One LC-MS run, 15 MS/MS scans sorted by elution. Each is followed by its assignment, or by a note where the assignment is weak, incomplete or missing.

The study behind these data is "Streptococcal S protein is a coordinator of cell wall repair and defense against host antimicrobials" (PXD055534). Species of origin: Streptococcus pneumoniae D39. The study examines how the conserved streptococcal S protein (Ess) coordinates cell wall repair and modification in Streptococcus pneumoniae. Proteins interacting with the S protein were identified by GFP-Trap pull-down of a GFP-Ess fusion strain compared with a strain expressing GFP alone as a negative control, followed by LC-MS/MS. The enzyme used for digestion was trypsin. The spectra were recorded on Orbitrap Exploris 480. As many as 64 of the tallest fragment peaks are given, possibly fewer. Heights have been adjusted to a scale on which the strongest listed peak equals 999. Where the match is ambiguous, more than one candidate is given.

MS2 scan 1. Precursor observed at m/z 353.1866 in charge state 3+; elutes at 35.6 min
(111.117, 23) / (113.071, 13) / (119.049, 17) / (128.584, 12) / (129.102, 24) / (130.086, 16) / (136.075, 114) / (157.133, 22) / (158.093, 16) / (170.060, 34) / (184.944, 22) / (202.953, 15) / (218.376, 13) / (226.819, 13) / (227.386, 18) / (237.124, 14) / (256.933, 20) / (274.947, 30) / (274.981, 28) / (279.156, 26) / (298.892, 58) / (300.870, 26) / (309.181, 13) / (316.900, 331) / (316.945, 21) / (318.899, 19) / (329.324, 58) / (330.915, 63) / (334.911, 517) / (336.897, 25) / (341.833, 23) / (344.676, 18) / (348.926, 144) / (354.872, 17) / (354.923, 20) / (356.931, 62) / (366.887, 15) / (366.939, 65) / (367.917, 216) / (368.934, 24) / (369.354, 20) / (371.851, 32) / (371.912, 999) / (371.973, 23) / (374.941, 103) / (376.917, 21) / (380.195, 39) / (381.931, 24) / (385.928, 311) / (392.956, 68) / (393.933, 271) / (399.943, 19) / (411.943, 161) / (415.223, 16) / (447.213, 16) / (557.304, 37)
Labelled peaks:
129.102,y1-H2O
130.086,y1-NH3
158.093,a2
279.156,y5++
344.676,y6++
380.195,y7++
447.213,b9-H2O++
557.304,y5
Interpretation: NALAMHATTK
Conf.: very likely
PTMs: none
Error: -0.6 ppm
Cleavages seen: 3 of 9
Precursor neutral mass: 1056.538 Da

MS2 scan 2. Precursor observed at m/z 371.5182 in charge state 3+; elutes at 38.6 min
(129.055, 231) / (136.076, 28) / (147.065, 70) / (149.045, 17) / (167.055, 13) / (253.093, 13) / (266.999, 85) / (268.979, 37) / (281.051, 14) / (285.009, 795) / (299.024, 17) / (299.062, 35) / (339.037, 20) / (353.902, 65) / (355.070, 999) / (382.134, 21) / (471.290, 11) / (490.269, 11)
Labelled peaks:
253.093,b2
382.134,b3
490.269,y4
Interpretation: DHELQPM[Oxidation]VK
Conf.: very likely
PTMs: oxidation on M7
Error: -0.4 ppm
Cleavages seen: 3 of 8
Precursor neutral mass: 1111.533 Da

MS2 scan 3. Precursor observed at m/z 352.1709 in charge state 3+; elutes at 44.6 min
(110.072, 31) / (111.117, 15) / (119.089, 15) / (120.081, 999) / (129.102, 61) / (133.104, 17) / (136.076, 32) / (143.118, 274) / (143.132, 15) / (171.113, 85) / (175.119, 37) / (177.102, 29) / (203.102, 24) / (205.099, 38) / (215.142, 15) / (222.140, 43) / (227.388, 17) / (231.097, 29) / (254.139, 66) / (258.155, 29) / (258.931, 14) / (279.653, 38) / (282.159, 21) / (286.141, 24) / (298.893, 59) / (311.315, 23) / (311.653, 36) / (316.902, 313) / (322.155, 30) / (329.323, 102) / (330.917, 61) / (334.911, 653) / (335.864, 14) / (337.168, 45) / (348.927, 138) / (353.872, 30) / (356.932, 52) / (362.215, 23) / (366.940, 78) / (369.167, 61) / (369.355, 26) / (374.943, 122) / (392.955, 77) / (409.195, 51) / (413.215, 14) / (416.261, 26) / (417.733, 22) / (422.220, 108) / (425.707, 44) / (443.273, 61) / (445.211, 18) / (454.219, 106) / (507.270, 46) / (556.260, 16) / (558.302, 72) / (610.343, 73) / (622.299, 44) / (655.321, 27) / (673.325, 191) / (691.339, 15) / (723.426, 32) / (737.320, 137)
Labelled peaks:
120.081,F immonium
175.119,y1
177.102,a2
205.099,b2
222.140,y4-CH4SO++
254.139,y4++
258.155,y2-CH4SO
279.653,y5-CH4SO++
286.141,internal-GLD
311.653,y5++
322.155,y2
337.168,y6-CH4SO++
369.167,y6++
422.220,y8-CH4SO++
425.707,y7++
443.273,y4-CH4SO
445.211,y8-H2O++
454.219,y8++
507.270,y4
558.302,y5-CH4SO
622.299,y5
673.325,y6-CH4SO
737.320,y6
Interpretation: FGLDDGKM[Oxidation]R
Conf.: near certain
PTMs: oxidation on M8
Error: -0.4 ppm
Cleavages seen: 7 of 8
Precursor neutral mass: 1053.491 Da

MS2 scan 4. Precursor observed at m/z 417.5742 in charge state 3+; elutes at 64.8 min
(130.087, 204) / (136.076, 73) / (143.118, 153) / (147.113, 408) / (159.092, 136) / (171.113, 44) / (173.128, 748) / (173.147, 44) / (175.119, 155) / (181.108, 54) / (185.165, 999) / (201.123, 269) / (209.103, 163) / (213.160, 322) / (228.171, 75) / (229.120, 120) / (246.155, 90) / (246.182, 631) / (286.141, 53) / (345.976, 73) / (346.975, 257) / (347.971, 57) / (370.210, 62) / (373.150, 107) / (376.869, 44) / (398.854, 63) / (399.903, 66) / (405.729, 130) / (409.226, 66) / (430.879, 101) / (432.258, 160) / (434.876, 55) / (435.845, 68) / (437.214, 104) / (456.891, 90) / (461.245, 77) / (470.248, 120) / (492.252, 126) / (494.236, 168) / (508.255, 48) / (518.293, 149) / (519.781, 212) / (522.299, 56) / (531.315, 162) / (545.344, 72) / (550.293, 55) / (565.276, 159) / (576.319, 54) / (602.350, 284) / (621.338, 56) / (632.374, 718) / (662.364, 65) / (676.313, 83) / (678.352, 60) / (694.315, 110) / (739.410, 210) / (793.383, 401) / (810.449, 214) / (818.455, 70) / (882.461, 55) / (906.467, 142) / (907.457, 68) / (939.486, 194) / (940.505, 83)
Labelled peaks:
130.087,y1-NH3
143.118,internal-GL-CO
147.113,y1
171.113,internal-GL
181.108,y3++
185.165,a2
201.123,internal-VE-CO
209.103,internal-AH
213.160,b2
228.171,y2-H2O
229.120,internal-VE
246.182,y2
286.141,internal-GLD
370.210,y7++
405.729,y8++
437.214,internal-VEAH
461.245,y9-H2O++
470.248,y9++
519.781,y10++
531.315,y5
576.319,y11++
602.350,y6
739.410,y7
810.449,y8
939.486,y9
Interpretation: VLVEAHAGLDVK
Conf.: near certain
PTMs: none
Error: -1.8 ppm
Cleavages seen: 10 of 11
Precursor neutral mass: 1249.701 Da

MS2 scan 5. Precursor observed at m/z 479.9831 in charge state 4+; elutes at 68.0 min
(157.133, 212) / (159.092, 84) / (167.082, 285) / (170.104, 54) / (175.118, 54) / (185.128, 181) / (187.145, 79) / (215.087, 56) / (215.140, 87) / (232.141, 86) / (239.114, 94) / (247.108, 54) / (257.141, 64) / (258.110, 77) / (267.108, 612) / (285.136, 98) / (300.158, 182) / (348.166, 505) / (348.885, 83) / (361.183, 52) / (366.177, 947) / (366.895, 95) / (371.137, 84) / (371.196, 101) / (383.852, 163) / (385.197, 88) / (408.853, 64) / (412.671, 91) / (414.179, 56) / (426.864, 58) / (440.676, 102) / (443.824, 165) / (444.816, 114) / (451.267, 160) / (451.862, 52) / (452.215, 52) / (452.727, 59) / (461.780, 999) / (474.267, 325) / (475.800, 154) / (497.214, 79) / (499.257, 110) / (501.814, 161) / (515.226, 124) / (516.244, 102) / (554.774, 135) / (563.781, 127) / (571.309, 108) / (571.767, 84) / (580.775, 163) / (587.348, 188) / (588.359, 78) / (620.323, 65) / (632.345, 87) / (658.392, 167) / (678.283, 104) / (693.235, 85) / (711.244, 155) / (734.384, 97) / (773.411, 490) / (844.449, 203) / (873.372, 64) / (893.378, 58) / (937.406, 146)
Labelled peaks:
257.141,y7+++
285.136,b2
385.197,y7++
414.179,b3
497.214,b4-H2O
499.257,y9++
515.226,b4
554.774,y10-H2O++
563.781,y10++
620.323,y11++
632.345,y6
678.283,b5
Interpretation: HFETYIEDLHDAKGNK
Conf.: very likely
PTMs: none
Error: -1.6 ppm
Cleavages seen: 8 of 15
Precursor neutral mass: 1915.903 Da

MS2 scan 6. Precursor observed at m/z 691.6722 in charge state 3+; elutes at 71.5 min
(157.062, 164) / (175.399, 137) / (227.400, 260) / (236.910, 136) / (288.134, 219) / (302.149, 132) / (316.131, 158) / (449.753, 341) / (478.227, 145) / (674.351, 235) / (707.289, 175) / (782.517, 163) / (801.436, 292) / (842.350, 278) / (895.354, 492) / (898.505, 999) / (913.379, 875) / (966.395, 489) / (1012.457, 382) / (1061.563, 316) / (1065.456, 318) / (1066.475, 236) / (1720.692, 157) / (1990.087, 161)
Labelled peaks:
449.753,y8++
801.436,y7
842.350,b9
898.505,y8
913.379,b10
1012.457,b11
1061.563,y9
Interpretation: AGVHSGDSMAVYPPQTLSQK
Conf.: very likely
PTMs: none
Error: -2.4 ppm
Cleavages seen: 5 of 19
Precursor neutral mass: 2071.995 Da

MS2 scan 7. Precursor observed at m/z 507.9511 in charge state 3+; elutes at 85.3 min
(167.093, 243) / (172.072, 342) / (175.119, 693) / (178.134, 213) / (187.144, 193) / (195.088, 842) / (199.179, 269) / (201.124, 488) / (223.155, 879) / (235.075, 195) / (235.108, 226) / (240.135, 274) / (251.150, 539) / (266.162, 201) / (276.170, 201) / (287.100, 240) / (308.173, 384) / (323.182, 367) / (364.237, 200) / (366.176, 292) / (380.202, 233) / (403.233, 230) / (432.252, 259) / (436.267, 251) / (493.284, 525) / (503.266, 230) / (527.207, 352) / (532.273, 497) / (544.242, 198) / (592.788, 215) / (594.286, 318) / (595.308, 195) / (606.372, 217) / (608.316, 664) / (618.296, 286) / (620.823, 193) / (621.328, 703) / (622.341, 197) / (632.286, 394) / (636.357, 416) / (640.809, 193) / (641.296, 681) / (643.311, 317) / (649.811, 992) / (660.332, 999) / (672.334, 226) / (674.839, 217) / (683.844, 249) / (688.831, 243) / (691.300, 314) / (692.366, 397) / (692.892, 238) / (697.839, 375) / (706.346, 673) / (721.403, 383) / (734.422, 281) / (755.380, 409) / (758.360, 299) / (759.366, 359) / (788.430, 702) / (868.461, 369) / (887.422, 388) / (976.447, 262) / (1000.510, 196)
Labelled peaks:
175.119,y1
223.155,a2
251.150,b2
364.237,b3
403.233,y3
493.284,b4
532.273,y4
621.328,b5
636.357,y10++
643.311,y5-NH3
660.332,y5
692.892,y11++
734.422,b6
788.430,y6
Interpretation: HILEQIKQELDR
Conf.: near certain
PTMs: none
Error: +0.2 ppm
Cleavages seen: 10 of 11
Precursor neutral mass: 1520.831 Da

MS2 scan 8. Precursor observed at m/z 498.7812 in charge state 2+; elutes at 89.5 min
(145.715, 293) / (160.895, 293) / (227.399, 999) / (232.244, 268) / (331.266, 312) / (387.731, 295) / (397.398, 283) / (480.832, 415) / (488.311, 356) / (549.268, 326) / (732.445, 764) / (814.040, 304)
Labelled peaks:
488.311,y4
732.445,y6
Interpretation: YTMLLVTR
Conf.: very likely
PTMs: none
Error: +0.5 ppm
Cleavages seen: 2 of 7
Precursor neutral mass: 995.548 Da

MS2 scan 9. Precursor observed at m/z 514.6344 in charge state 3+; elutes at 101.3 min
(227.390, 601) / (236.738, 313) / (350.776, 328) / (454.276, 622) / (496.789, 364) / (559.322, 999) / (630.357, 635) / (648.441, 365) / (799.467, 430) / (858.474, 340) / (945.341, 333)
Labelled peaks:
559.322,y5
630.357,y6
799.467,b7
858.474,y8
Interpretation: IKDITIDIAAEAIR
Conf.: very likely
PTMs: none
Error: -0.7 ppm
Cleavages seen: 4 of 13
Precursor neutral mass: 1540.881 Da

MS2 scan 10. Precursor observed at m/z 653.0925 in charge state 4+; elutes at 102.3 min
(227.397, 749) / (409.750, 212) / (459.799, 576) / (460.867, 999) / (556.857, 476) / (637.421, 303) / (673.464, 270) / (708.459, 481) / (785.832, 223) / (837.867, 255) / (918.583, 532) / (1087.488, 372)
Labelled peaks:
459.799,y8++
637.421,y5
708.459,y6
837.867,b15-NH3++
918.583,y8
1087.488,b9-NH3
Interpretation: QTFLYHGQEVETSGNPLAHVILR
Conf.: toss-up
Precursor neutral mass: 2608.341 Da

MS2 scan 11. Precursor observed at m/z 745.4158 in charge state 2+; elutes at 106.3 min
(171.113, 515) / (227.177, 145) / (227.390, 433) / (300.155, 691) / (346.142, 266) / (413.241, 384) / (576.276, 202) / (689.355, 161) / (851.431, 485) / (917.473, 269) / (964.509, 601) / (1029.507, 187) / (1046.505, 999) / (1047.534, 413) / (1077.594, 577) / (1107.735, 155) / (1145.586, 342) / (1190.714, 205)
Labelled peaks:
171.113,b2
227.177,internal-IL
300.155,b3
413.241,b4
851.431,y7
964.509,y8
1077.594,y9
Interpretation: AVEILIENYNLAK
Conf.: very likely
PTMs: none
Error: -1.2 ppm
Cleavages seen: 5 of 12
Precursor neutral mass: 1488.817 Da

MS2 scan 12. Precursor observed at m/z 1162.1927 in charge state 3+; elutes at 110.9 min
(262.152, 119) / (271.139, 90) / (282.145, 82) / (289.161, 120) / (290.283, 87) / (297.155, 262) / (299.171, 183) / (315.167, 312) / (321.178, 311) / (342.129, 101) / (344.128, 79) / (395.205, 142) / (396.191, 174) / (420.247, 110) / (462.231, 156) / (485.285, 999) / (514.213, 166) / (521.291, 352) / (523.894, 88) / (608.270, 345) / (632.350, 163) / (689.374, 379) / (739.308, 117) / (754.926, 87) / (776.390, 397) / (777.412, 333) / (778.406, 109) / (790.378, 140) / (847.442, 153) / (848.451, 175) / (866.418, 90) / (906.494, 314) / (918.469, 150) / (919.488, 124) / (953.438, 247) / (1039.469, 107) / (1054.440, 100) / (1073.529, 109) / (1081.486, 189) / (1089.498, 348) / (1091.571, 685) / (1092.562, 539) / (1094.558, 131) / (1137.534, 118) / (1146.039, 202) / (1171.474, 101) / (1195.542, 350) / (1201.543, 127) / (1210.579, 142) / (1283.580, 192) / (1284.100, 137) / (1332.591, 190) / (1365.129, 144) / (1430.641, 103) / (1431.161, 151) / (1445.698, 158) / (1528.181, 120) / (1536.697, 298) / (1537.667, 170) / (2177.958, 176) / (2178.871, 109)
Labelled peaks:
262.152,y2
282.145,b3-NH3
299.171,b3
344.128,internal-PDM
395.205,b4-H2O
396.191,b4-NH3
462.231,y4
608.270,b6-NH3
739.308,b7-NH3
790.378,y7
953.438,y8
1081.486,y9
1089.498,y19++
1137.534,y20-NH3++
1146.039,y20++
1195.542,y10
1201.543,y21-NH3++
1283.580,y22++
1332.591,y11
1365.129,y23++
1430.641,y24++
1445.698,y12
1528.181,y26-NH3++
1536.697,y26++
2177.958,y19
Interpretation: QGINPDMYFQITGTTQEDLHNQYQAEAESR
Conf.: near certain
PTMs: none
Error: -2.1 ppm
Cleavages seen: 15 of 29
Precursor neutral mass: 3483.556 Da

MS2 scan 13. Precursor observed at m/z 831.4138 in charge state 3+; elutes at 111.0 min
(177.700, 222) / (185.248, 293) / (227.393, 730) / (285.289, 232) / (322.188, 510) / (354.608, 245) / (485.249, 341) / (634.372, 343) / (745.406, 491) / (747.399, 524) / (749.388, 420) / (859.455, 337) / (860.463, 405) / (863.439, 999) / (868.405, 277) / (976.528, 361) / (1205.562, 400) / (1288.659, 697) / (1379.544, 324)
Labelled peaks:
322.188,b3
485.249,b4
634.372,y5
745.406,b6
749.388,y6
859.455,b7
863.439,y7
976.528,y8
1288.659,y11
Interpretation: AHIYFINSEEPSQLNDLQAFR
Conf.: very likely
PTMs: none
Error: +2.6 ppm
Cleavages seen: 9 of 20
Precursor neutral mass: 2491.220 Da

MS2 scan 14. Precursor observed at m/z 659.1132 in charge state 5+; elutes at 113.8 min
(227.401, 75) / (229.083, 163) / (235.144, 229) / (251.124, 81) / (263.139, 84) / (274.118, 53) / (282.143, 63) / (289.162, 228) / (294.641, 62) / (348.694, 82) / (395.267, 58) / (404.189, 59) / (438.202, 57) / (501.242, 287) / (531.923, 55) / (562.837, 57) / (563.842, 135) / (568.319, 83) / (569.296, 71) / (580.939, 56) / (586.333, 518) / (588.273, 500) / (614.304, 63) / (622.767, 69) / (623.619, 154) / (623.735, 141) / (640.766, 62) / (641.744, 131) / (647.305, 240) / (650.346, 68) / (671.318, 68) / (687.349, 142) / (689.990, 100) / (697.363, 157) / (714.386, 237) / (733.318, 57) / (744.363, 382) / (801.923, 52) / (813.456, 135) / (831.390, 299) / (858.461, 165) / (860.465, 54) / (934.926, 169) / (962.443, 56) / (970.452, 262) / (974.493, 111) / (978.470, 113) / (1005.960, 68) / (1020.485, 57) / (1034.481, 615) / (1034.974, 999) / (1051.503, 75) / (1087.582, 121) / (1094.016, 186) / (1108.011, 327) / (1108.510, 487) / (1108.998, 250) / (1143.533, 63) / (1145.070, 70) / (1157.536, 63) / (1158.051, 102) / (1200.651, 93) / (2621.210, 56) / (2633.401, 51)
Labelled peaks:
251.124,y4++
289.162,y2
294.641,y5++
404.189,y3
501.242,y4
588.273,y5
623.619,b14+++
647.305,b15+++
687.349,y6
689.990,b17+++
744.363,y7
831.390,y8
934.926,b14++
970.452,b15++
978.470,y9
1005.960,b16++
1034.481,b17++
1034.974,b17++ iso1
1108.011,b18++
1108.510,b18++ iso1
1157.536,b19++
Interpretation: HRYEFNNAFREQFEAAGFVFSGVSPDNR
Conf.: very likely
PTMs: none
Error: +0.4 ppm
Cleavages seen: 13 of 27
Precursor neutral mass: 3290.530 Da

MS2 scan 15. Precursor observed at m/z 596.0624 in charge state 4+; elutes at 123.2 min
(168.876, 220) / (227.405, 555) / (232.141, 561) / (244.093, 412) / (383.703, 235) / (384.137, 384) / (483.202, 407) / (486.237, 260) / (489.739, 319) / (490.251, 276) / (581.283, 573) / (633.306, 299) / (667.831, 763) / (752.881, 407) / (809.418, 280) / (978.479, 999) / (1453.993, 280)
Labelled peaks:
232.141,y2
244.093,internal-GGE
383.703,y7++
486.237,b5-H2O
489.739,y9++
581.283,y5
633.306,b6-H2O
667.831,y13++
752.881,y15++
809.418,y16++
978.479,y9
Interpretation: EFGAVFLIGIGGELPDGKPHDGR
Conf.: very likely
PTMs: none
Error: +1.2 ppm
Cleavages seen: 7 of 22
Precursor neutral mass: 2380.220 Da